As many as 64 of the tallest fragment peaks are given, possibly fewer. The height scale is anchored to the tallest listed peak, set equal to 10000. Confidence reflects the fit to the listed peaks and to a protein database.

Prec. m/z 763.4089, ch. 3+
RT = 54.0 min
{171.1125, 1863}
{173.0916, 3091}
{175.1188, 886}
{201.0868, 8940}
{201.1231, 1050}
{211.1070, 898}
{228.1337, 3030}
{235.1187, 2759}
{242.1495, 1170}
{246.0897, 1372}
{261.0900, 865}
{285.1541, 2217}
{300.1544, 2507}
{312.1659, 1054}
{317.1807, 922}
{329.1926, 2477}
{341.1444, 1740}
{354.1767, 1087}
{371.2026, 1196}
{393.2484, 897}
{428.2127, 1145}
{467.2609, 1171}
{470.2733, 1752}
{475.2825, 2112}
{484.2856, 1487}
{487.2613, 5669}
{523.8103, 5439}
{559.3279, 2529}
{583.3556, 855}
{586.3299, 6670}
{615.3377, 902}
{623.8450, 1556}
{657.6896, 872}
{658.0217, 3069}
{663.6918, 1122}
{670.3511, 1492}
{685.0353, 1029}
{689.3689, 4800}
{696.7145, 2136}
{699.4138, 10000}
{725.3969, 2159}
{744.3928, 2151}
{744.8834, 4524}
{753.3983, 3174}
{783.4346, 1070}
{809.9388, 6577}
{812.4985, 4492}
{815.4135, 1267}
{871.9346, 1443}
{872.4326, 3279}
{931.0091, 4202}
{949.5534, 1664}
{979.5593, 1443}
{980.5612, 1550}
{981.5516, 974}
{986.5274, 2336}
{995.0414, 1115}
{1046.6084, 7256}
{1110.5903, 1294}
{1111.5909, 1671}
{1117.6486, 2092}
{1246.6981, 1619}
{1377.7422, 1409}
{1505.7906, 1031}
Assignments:
- a2, 173.0916
- y1, 175.1188
- b2, 201.0868
- internal-VQ, 228.1337
- internal-PH, 235.1187
- internal-LQ, 242.1495
- internal-ME, 261.0900
- y6-NH3(2+), 285.1541
- b3, 300.1544
- y3-NH3, 312.1659
- y3, 329.1926
- internal-QK[GG], 371.2026
- b4, 428.2127
- internal-VQK[GG], 470.2733
- y9(2+), 475.2825
- internal-QK[GG]L, 484.2856
- y5, 487.2613
- y10(2+), 523.8103
- y11(2+), 559.3279
- internal-VQK[GG]L, 583.3556
- y6, 586.3299
- y12-NH3(2+), 615.3377
- y12(2+), 623.8450
- y17(3+), 663.6918
- b5, 670.3511
- y13(2+), 689.3689
- y18(3+), 696.7145
- y7, 699.4138
- y14-H2O(2+), 744.3928
- y14-NH3(2+), 744.8834
- y14(2+), 753.3983
- b6, 783.4346
- y15(2+), 809.9388
- y8, 812.4985
- y16(2+), 931.0091
- y9, 949.5534
- y17-NH3(2+), 986.5274
- y17(2+), 995.0414
- y10, 1046.6084
- y11, 1117.6486
- y12, 1246.6981
- y14, 1505.7906
Suggested sequence: AEVQK[GG]LQMEAPHIIVGTPGR
Posterior probability: 99%
Mods: a diglycine remnant of ubiquitin on K5 | Formula: C99H166N30O30S | Precursor mass error: -2.5 ppm | Bond coverage: 16 of 19 | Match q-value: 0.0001 | Source protein: Eukaryotic initiation factor 4A-I (Eif4a1, P60843) | Position in protein: 142-161 | Species: Mus musculus

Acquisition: Organism: Mus musculus. Experimental condition: material: macrophages; treatment: vehicle (PBS); extract: K-ε-GG ubiquitin remnant peptide enrichment. The proteins were cleaved with trypsin. Peptides were fragmented with HCD and the spectra were recorded on Q Exactive.